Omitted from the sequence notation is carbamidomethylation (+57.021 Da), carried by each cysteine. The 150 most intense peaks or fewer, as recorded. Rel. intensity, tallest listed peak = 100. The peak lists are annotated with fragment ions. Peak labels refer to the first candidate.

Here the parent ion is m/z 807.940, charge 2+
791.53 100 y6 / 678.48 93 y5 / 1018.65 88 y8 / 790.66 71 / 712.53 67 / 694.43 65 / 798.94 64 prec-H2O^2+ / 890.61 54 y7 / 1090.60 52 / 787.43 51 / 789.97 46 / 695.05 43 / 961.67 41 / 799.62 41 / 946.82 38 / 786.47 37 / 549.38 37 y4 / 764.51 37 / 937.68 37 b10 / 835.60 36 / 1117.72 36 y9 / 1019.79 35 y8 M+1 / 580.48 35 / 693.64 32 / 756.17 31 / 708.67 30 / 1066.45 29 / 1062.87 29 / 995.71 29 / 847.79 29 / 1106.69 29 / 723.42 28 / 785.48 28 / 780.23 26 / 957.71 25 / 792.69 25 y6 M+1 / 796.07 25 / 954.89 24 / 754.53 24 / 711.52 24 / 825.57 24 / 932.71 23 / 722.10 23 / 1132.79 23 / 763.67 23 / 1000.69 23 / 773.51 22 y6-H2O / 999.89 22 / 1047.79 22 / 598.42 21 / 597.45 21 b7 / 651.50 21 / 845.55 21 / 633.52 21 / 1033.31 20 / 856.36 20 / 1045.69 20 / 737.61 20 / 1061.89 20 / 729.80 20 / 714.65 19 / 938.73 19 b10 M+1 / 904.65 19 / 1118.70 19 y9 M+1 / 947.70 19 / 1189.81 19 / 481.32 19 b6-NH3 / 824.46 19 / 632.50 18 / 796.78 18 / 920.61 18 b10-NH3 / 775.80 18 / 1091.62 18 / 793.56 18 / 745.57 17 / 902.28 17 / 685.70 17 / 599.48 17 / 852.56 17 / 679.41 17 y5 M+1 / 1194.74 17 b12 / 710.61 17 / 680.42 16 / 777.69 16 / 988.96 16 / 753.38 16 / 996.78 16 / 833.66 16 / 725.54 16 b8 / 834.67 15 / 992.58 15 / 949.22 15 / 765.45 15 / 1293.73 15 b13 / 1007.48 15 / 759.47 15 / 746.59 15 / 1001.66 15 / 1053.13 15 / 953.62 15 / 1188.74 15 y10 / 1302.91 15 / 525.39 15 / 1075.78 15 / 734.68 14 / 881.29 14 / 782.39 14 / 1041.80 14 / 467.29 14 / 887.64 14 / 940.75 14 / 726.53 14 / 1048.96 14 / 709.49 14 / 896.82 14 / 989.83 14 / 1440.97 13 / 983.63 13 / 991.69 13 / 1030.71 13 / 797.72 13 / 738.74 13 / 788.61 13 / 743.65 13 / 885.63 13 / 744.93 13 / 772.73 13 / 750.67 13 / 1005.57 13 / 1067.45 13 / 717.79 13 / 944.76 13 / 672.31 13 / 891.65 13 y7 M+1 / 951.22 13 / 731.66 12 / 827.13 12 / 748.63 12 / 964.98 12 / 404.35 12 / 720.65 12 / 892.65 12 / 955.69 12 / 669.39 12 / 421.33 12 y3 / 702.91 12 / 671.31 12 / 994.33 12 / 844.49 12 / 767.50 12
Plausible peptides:
  GAALNAVQVLEQVM[+15.9949]R: highly likely
Modified residues: oxidation on M14
Monoisotopic mass: 1613.8559 Da
Share of listed intensity explained: 23%

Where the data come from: This one is from Staphylococcus aureus subsp. aureus str. Newman. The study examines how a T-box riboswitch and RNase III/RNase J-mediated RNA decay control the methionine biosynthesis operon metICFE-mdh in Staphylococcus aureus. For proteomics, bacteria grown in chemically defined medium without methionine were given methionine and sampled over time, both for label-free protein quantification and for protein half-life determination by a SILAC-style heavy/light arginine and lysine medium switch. Digestion enzyme: trypsin. How were the ions fragmented? By CID. Fragments were measured at unit resolution, so match them within 0.5 m/z.